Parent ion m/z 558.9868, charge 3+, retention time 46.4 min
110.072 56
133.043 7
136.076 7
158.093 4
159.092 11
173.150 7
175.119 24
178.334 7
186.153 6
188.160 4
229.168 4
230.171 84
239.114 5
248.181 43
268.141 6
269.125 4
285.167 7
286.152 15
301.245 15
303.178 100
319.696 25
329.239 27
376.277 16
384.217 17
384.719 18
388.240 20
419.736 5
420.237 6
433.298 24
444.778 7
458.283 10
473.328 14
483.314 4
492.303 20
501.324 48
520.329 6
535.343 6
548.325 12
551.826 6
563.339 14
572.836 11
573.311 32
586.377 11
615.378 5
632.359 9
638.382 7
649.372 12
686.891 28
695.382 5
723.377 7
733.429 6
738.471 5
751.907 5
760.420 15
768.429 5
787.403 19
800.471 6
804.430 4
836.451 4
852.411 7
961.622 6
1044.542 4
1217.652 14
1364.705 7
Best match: [TMT6plex]-VEDVDK[TMT6plex]LDQR
Probability correct: 99%
Formula: C66[13C]8H125N17[15N]2O24
Precursor error: +1.9 ppm
Explained intensity: 42%
Bond coverage: 7 of 9
Neutral mass: 1673.939 Da
Residues the ladder does not order: V4-D5, L7-D8
Fragment annotation:
- 175.119: y(1)
- 303.178: y(2)
- 444.778: y(5)(2+)
- 551.826: y(7)(2+)
- 329.239: b(1)
- 458.283: b(2)
- 573.311: b(3)
- 787.403: b(5)
- 572.836: b(6)(2+)
- 686.891: b(8)(2+)
- 158.093: y(1)-NH3
- 285.167: y(2)-H2O
- 286.152: y(2)-NH3
- 301.245: a(1)
- 586.377: int. DK[TMT6plex]L
- 230.171: intact tag

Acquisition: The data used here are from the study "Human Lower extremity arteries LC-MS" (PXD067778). The sample derives from Homo sapiens. Digestion: trypsin. Fragmentation: HCD; instrument: TripleTOF 5600.